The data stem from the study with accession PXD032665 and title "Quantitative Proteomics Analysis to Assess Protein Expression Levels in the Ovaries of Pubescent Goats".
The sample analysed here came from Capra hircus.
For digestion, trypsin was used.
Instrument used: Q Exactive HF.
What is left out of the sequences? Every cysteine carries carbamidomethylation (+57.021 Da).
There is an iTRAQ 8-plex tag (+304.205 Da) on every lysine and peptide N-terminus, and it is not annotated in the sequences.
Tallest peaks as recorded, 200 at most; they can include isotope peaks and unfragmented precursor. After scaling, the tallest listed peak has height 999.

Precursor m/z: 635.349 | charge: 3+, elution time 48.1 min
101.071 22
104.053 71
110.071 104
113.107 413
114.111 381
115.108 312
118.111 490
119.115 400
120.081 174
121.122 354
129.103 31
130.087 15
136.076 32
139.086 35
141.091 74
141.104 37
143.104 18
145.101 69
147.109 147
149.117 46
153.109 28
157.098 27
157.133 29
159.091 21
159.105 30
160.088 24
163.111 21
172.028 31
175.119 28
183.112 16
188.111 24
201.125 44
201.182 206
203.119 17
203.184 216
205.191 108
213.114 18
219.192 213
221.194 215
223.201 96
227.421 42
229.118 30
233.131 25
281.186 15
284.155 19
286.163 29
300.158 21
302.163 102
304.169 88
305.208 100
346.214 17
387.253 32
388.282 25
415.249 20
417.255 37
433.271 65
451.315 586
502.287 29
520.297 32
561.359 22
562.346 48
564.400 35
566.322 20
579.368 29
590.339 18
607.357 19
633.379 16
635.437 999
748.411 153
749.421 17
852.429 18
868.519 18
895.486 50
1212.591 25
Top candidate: QSIDFMADLQK (high)
PTMs: only the fixed ones | Calculated mass: 1903.0335 Da | Cleavages seen: 8 of 10 | Observed mass: 1903.025 Da
Fragment annotation:
mz,ion
101.071,imm(Q)
104.053,imm(M)
113.107,reporter
114.111,reporter
115.108,reporter
118.111,reporter
119.115,reporter
121.122,reporter
305.208,cleaved tag
433.271,b1
451.315,y1
502.287,b2-H2O
520.297,b2
561.359,y2-H2O
562.346,y2-NH3
579.368,y2
633.379,b3
748.411,b4
749.421,b4 iso1
895.486,b5
1212.591,b8